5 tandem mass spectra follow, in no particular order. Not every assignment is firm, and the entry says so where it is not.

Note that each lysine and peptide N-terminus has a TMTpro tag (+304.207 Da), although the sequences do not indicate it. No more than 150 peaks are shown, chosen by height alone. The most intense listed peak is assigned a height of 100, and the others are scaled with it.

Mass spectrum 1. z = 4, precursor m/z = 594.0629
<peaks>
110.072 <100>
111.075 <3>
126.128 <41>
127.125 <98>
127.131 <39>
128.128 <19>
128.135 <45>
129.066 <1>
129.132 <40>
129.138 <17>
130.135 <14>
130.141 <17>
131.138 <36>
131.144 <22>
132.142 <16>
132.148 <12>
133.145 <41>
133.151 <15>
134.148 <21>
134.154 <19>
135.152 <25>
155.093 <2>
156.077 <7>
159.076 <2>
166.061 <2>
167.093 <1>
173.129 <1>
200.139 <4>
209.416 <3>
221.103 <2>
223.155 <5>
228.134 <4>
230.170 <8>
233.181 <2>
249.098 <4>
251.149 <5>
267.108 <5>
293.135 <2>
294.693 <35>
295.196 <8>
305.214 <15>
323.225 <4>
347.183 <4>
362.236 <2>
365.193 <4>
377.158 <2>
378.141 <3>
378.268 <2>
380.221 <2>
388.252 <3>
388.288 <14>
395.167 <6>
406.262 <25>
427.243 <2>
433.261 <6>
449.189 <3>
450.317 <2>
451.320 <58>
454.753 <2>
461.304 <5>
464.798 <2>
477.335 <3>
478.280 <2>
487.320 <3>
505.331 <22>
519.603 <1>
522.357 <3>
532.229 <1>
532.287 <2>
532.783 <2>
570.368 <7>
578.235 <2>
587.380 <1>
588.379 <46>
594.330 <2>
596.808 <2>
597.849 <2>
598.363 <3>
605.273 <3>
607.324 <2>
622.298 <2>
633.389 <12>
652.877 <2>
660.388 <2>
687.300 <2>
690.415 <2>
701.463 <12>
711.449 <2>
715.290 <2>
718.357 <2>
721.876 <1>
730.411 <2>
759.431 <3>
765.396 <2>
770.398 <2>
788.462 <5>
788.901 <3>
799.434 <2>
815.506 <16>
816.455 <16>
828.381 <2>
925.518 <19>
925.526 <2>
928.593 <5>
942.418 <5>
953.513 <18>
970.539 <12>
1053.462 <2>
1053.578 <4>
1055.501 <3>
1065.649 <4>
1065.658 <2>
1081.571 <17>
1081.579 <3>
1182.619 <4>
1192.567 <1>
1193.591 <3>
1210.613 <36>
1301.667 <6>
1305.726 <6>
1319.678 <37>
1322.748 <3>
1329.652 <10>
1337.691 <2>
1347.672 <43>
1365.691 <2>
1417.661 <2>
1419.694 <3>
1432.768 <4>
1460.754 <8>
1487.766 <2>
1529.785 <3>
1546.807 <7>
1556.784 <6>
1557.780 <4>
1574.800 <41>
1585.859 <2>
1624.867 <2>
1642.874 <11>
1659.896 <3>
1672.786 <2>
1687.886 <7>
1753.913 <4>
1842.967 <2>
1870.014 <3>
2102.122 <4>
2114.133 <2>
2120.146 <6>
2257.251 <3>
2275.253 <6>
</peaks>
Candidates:
1. TVQGS[+79.9663]GHQEHINIHK (high, 99%)
Ions assigned: 110.072 imm(H); 127.125 reporter ion; 451.320 y1; 588.379 y2; 128.135 reporter ion; 1347.672 b10-H3PO4; 133.145 reporter ion; 1574.800 b12-H3PO4; 126.128 reporter ion; 129.132 reporter ion; 127.131 reporter ion; 1210.613 b9-H3PO4; 131.138 reporter ion; 294.693 y2²⁺; 135.152 reporter ion; 406.262 b1; 505.331 b2; 131.144 reporter ion; 134.148 reporter ion; 128.128 reporter ion; 134.154 reporter ion; 953.513 b7-H3PO4; 129.138 reporter ion; 130.141 reporter ion; 1081.571 b8-H3PO4; 132.142 reporter ion; 815.506 y4; 816.455 b6-H3PO4; 133.151 reporter ion; 305.214 cleaved tag; 130.135 reporter ion; 132.148 reporter ion; 633.389 b3; 701.463 y3; 1642.874 y12-H3PO4; 295.196 y2²⁺+i; 1460.754 b11-H3PO4; 570.368 y2-H2O; 1687.886 b13-H3PO4; 395.167 int(HQE); 1305.726 y8-NH3; 251.149 int(HI); 223.155 int(HI-CO); 928.593 y5; 267.108 int(EH); 228.134 int(VQ); 200.139 int(VQ-CO); 1065.649 y6; 365.193 int(HIN); 249.098 int(EH-H2O); 111.075 imm(H)+i; 759.431 b5-H3PO4; 487.320 b2-H2O; 477.335 a2; 1322.748 y8; 1870.014 y14-H3PO4; 597.849 y7²⁺; 690.415 b4; 464.798 y5²⁺; 377.158 int(HQE-H2O); 1585.859 y11-H3PO4; 478.280 int(HINI); 378.268 a1; 652.877 y8-H2O²⁺; 730.411 y9²⁺; 828.381 b12-NH3²⁺; 1672.786 b12; 532.229 int(HQEH)

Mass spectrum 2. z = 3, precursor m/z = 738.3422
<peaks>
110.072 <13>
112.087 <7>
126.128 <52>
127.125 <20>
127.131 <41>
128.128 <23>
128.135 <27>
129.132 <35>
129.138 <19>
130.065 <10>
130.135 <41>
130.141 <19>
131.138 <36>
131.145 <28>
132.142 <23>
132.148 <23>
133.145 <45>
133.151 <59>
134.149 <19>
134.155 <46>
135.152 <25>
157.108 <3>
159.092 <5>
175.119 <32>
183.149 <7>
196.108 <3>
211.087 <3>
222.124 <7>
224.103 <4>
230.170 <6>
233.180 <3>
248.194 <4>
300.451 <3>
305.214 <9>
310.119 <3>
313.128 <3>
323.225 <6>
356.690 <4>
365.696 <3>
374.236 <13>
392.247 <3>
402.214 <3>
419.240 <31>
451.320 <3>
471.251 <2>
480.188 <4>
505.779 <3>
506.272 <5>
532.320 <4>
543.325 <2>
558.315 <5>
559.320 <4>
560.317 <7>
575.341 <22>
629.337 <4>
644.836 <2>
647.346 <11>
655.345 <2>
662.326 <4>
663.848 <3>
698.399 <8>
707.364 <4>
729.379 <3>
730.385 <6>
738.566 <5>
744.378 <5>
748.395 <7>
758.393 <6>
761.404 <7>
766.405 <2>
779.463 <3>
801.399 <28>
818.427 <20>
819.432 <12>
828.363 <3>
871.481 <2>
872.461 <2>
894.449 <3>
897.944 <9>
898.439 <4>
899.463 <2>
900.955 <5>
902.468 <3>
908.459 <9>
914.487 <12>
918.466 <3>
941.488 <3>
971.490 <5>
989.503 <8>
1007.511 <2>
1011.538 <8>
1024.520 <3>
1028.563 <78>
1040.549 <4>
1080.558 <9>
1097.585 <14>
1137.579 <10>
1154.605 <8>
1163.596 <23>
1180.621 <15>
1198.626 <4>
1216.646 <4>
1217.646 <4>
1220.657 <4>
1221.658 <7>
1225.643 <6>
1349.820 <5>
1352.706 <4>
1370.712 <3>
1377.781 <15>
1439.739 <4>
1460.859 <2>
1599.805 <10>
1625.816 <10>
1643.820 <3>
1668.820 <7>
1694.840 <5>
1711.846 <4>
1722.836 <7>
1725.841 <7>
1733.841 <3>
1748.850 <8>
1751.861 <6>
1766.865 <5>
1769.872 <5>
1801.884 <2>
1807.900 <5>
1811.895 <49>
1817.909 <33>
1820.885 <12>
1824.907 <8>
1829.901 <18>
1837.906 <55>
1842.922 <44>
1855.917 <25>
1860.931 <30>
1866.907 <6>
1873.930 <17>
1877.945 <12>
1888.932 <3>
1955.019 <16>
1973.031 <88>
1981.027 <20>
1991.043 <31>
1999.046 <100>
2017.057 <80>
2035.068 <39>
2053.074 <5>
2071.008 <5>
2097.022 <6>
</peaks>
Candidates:
1. S[+79.9663]WSTATS[+79.9663]PLGGERPFR (fairly high, 85%)
2. SWS[+79.9663]TATS[+79.9663]PLGGERPFR (very low, 10%)
Positional isomers that this scan does not fully resolve.
Ions assigned (first sequence): 1028.563 y9; 133.151 reporter ion; 126.128 reporter ion; 134.155 reporter ion; 133.145 reporter ion; 130.135 reporter ion; 127.131 reporter ion; 131.138 reporter ion; 129.132 reporter ion; 175.119 y1; 419.240 y3; 801.399 y7-NH3; 131.145 reporter ion; 128.135 reporter ion; 135.152 reporter ion; 132.142 reporter ion; 132.148 reporter ion; 128.128 reporter ion; 575.341 y4; 818.427 y7; 127.125 reporter ion; 129.138 reporter ion; 134.149 reporter ion; 130.141 reporter ion; 1097.585 y10-H3PO4; 819.432 y7+i; 914.487 y8-NH3; 647.346 b3-H3PO4; 305.214 cleaved tag; 1011.538 y9-NH3; 748.395 b4-H3PO4; 560.317 b2-H3PO4; 761.404 y6; 112.087 imm(R-NH3); 744.378 y6-NH3; 558.315 y4-NH3; 506.272 y9-NH3²⁺; 159.092 imm(W); 1198.626 y11-H3PO4; 559.320 y4-NH3+i; 729.379 y14-H3PO4²⁺; 1370.712 y13-H3PO4; 157.108 y1-H2O; 1643.820 y15-H3PO4; 402.214 y3-NH3; 828.363 b4-H2O; 505.779 y9-H2O²⁺

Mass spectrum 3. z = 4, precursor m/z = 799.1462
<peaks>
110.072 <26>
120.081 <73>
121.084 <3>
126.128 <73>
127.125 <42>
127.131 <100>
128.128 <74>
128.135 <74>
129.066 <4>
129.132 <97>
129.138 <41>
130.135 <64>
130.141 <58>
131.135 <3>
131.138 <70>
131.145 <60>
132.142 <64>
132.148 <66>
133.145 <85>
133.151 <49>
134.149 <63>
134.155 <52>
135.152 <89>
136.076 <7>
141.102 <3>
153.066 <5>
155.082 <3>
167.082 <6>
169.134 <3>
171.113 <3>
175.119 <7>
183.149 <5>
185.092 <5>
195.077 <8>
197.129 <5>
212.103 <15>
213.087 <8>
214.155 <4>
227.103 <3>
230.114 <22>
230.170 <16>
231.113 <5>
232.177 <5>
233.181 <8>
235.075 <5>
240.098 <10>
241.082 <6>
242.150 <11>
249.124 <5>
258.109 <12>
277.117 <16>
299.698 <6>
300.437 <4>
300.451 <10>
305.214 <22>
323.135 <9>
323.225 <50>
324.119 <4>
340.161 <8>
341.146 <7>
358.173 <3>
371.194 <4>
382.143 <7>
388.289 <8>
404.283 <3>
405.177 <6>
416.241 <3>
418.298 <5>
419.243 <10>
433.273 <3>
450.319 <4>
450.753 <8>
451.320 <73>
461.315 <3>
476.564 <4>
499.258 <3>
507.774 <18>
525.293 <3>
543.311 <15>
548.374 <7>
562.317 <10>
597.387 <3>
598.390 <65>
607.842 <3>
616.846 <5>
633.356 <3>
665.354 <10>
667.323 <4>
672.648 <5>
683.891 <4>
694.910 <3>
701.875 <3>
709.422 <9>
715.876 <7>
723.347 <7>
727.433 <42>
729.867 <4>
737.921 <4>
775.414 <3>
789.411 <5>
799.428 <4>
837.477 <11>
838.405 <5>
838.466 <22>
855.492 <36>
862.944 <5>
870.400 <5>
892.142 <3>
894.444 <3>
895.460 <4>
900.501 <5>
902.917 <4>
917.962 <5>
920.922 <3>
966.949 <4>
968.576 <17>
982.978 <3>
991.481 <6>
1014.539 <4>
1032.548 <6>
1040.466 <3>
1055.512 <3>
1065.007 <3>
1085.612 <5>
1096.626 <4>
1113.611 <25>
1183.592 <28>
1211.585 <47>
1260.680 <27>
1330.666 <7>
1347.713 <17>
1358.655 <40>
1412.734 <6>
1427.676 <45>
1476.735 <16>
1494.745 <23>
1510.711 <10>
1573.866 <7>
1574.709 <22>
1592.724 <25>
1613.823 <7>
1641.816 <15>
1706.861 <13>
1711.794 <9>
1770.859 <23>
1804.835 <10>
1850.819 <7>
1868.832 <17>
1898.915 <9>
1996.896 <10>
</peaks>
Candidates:
1. RAGGANS[+79.9663]NVFSM[+15.9949]FEQTQIQEFK (high, 99%)
Ions assigned: 127.131 reporter ion; 129.132 reporter ion; 135.152 reporter ion; 133.145 reporter ion; 128.128 reporter ion; 128.135 reporter ion; 451.320 y1; 126.128 reporter ion; 120.081 imm(F); 131.138 reporter ion; 132.148 reporter ion; 598.390 y2; 130.135 reporter ion; 132.142 reporter ion; 134.149 reporter ion; 131.145 reporter ion; 130.141 reporter ion; 134.155 reporter ion; 133.151 reporter ion; 1211.585 b9; 1427.676 b11-H2O; 127.125 reporter ion; 727.433 y3; 129.138 reporter ion; 1358.655 b10; 855.492 y4; 1183.592 a9; 1260.680 b10-H3PO4; 1113.611 b9-H3PO4; 1592.724 b12; 1494.745 b12-H3PO4; 1770.859 b14-H3PO4; 1574.709 b12-H2O; 305.214 cleaved tag; 838.466 y4-NH3; 230.114 int(QT); 507.774 b8-H3PO4²⁺; 968.576 y5; 1347.713 b11-H3PO4; 1868.832 b14; 277.117 int(FE); 1641.816 b13-H3PO4; 212.103 int(QT-H2O); 258.109 int(EQ); 837.477 y4-H2O; 242.150 int(QI); 419.243 y4-H2O²⁺; 240.098 int(EQ-H2O); 1996.896 b15; 1804.835 b14-CH4SO; 1898.915 b15-H3PO4; 709.422 y3-H2O; 340.161 int(QTQ-H2O); 450.753 b7-H3PO4²⁺; 723.347 b11²⁺; 382.143 int(FSM[+15.9949]); 1330.666 a10; 1850.819 b14-H2O; 299.698 y2²⁺; 405.177 int(FEQ); 900.501 b7-H3PO4; 235.075 int(SM[+15.9949]); 249.124 int(FE-CO); 870.400 b13²⁺; 371.194 int(IQE); 1096.626 y6; 214.155 int(QI-CO); 129.066 int(AG); 1014.539 b8-H3PO4; 358.173 int(QTQ); 131.135 reporter ion; 416.241 b6²⁺; 1040.466 b16-H2O²⁺; 121.084 imm(F)+i; 461.315 b1

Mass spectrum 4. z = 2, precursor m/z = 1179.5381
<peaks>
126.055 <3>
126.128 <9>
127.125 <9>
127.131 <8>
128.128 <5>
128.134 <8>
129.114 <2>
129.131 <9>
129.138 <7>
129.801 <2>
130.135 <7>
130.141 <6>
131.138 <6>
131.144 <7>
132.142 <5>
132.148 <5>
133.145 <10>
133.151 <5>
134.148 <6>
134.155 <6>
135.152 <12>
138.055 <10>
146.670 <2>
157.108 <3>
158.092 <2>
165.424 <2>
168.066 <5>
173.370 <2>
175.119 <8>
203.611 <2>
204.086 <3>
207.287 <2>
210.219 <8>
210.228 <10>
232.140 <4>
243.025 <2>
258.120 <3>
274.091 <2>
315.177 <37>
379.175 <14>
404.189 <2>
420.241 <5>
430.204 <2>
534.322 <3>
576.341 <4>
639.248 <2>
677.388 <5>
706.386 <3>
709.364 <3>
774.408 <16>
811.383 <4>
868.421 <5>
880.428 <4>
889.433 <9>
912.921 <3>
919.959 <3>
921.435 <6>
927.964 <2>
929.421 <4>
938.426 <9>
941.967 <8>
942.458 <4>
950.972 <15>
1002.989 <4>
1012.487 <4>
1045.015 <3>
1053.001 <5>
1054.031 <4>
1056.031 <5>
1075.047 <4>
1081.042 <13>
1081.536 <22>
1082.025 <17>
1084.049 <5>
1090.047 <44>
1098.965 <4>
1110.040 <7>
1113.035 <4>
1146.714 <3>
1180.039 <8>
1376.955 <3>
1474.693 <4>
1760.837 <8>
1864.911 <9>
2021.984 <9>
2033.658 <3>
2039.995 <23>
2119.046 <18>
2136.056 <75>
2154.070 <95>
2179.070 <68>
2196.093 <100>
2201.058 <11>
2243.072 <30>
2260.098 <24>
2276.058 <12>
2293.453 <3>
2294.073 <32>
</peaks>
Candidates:
1. DRES[+79.9663]PRSYSSTLTDM[+15.9949]GR (low, 40%)
2. DRESPRSYSS[+79.9663]TLTDM[+15.9949]GR (very low, 10%)
3. DRESPRSYSSTLT[+79.9663]DM[+15.9949]GR (very low, 10%)
4. DRESPRSYS[+79.9663]STLTDM[+15.9949]GR (very low, 10%)
5. something else (very low, 30%)
Positional isomers that this scan does not fully resolve.
Ions assigned (first sequence): 315.177 y3-CH4SO; 774.408 b4-H3PO4; 379.175 y3; 135.152 reporter ion; 133.145 reporter ion; 126.128 reporter ion; 129.131 reporter ion; 127.125 reporter ion; 127.131 reporter ion; 175.119 y1; 128.134 reporter ion; 130.135 reporter ion; 129.138 reporter ion; 131.144 reporter ion; 134.155 reporter ion; 130.141 reporter ion; 134.148 reporter ion; 131.138 reporter ion; 132.148 reporter ion; 132.142 reporter ion; 128.128 reporter ion; 677.388 a3; 420.241 b1; 133.151 reporter ion; 576.341 b2; 232.140 y2; 157.108 y1-H2O; 158.092 y1-NH3; 430.204 y4-CH4SO; 129.114 imm(R)

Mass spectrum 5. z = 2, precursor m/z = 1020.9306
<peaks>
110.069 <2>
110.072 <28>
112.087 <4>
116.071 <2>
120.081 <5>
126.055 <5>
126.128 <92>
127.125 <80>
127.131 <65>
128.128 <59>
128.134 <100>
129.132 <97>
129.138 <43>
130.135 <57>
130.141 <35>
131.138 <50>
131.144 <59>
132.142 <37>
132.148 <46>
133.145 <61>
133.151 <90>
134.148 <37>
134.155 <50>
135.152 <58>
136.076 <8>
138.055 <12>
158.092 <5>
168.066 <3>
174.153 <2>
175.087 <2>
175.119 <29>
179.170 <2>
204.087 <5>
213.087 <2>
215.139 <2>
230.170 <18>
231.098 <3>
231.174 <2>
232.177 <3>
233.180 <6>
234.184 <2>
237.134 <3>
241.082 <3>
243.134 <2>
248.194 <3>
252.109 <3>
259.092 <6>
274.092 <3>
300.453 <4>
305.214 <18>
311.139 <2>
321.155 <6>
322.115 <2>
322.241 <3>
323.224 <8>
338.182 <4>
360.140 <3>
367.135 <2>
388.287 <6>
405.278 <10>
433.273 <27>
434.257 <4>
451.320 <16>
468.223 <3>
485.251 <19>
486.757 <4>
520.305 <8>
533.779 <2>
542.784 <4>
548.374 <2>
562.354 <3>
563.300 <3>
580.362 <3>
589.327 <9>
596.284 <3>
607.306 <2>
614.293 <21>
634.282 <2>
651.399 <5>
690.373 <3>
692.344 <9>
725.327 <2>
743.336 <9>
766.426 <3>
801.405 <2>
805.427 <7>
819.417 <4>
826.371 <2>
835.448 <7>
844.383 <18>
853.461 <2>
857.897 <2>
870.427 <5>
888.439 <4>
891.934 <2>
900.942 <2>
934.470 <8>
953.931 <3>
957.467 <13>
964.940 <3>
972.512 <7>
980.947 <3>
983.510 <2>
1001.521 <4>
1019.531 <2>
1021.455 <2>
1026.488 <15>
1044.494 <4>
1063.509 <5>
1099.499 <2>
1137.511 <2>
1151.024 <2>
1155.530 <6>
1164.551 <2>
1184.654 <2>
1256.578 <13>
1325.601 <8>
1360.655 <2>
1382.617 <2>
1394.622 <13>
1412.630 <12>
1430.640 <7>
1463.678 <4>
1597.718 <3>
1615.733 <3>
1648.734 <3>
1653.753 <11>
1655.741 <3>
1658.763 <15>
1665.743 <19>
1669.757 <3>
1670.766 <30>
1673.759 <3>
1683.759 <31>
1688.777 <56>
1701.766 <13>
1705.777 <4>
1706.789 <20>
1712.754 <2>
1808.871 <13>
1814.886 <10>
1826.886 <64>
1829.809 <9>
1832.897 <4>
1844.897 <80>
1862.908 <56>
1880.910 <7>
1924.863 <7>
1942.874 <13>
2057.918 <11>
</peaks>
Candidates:
1. QSS[+79.9663]TES[+79.9663]ITEEFYR (fairly high, 95%)
Ions assigned: 128.134 reporter ion; 129.132 reporter ion; 126.128 reporter ion; 133.151 reporter ion; 127.125 reporter ion; 127.131 reporter ion; 133.145 reporter ion; 128.128 reporter ion; 131.144 reporter ion; 135.152 reporter ion; 130.135 reporter ion; 131.138 reporter ion; 134.155 reporter ion; 132.148 reporter ion; 129.138 reporter ion; 132.142 reporter ion; 134.148 reporter ion; 130.141 reporter ion; 175.119 y1; 433.273 b1; 614.293 y4; 485.251 y3; 305.214 cleaved tag; 844.383 y6; 1026.488 y8-H3PO4; 957.467 y7; 1256.578 y10-H3PO4; 405.278 a1; 743.336 y5; 589.327 b3-H3PO4; 520.305 b2; 136.076 imm(Y); 1155.530 y9-H3PO4; 321.155 y2-NH3; 120.081 imm(F); 158.092 y1-NH3; 338.182 y2; 819.417 b5-H3PO4; 112.087 imm(R-NH3); 596.284 y4-H2O; 690.373 b4-H3PO4; 468.223 y3-NH3; 360.140 int(TEE); 826.371 y6-H2O; 725.327 y5-H2O; 1099.499 b7-H3PO4

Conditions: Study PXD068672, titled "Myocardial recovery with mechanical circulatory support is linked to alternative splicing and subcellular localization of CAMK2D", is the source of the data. The origin of the sample is Homo sapiens. Enzyme used for proteolysis: trypsin. Spectra were acquired on Q Exactive HF-X. Peaks come from MaxQuant's processed lists, in which most multiply charged fragments are given as 1+.